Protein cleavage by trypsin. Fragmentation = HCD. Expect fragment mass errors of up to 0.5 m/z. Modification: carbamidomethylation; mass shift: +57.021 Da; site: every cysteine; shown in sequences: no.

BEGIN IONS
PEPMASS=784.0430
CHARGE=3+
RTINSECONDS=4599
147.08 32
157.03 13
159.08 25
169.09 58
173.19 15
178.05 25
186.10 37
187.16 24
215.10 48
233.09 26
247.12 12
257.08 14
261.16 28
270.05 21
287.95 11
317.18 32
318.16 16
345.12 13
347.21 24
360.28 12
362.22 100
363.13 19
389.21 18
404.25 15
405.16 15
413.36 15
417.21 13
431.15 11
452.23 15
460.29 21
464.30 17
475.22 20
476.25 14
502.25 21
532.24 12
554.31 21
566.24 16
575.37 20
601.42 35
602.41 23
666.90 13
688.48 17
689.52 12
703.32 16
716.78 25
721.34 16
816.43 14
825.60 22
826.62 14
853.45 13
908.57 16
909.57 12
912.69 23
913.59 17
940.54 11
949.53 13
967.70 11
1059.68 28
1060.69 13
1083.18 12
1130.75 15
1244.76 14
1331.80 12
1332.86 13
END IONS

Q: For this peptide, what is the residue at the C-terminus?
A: K, lysine.

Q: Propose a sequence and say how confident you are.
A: GQPATM[+15.9949]GCSISNAFSHIDISLK, probability 0.98

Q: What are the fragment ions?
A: b2-NH3 (169.09); b2 (186.10); y1 (147.08); y9 (1059.68); y3 (347.21); y8 (912.69); y7 (825.60); y4 (460.29); y5 (575.37); y6 (688.48); y8 isotope (913.59); y7(2+) (413.36); y10 (1130.75); y7 isotope (826.62); y11 (1244.76); y9 isotope (1060.69); y12 (1331.80); y20(2+) (1083.18)

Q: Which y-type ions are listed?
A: y1, y3, y4, y5, y6, y7, y8, y9, y10, y11, y12 and y20.

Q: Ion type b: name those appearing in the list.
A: b2.

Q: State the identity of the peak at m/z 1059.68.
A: The ion observed at m/z 1059.68 is y9. It represents the last 9 residues (FSHIDISLK), charge 1+.

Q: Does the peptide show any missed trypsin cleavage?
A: No site was missed.